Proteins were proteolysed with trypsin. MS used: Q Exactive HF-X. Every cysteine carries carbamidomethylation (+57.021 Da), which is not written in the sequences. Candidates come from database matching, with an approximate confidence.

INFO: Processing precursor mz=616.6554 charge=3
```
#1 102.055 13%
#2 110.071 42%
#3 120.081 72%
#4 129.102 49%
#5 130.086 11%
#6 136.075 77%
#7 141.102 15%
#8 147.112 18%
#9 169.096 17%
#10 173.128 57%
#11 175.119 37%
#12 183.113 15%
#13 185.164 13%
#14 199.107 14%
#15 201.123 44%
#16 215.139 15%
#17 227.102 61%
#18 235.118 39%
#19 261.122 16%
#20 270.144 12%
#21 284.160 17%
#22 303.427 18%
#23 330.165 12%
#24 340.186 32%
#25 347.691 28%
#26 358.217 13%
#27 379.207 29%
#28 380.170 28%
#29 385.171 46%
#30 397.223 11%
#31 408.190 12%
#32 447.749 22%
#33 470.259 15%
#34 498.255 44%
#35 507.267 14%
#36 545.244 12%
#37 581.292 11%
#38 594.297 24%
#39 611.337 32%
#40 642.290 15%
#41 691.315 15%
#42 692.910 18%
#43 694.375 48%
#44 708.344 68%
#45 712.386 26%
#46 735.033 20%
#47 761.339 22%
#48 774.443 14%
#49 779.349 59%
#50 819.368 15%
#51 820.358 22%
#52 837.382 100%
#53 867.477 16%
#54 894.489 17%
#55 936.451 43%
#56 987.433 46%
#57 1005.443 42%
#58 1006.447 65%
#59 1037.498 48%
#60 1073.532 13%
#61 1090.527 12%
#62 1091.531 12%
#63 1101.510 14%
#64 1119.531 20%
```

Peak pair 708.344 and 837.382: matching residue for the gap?
Gap: 129.038 | Match: glutamate (E) | Residue mass: 129.043

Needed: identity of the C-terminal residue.
R, that is, arginine.

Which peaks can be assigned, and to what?
175.119 y1 | 379.207 y3 | 507.267 y4 | 594.297 y5 | 708.344 y6 | 837.382 y7 | 936.451 y8 | 1037.498 y9 | 169.096 b2 | 270.144 b3 | 385.171 b4 | 498.255 b5 | 611.337 b6 | 712.386 b7 | 691.315 y6-NH3 | 819.368 y7-H2O | 820.358 y7-NH3 | 1119.531 y10-NH3 | 694.375 b7-H2O | 894.489 b9-H2O | 141.102 a2 | 470.259 a5 | 173.128 int(TV-CO) | 183.113 int(TV-H2O) | 201.123 int(TV) | 215.139 int(LT) | 330.165 int(TDI) | 102.055 E immonium | 120.081 F immonium

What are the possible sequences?
PATDILTVTVENSQGFR (confidence 99%)

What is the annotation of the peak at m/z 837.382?
The peak at m/z 837.382 belongs to y7, i.e. the last 7 residues (ENSQGFR), charge 1+.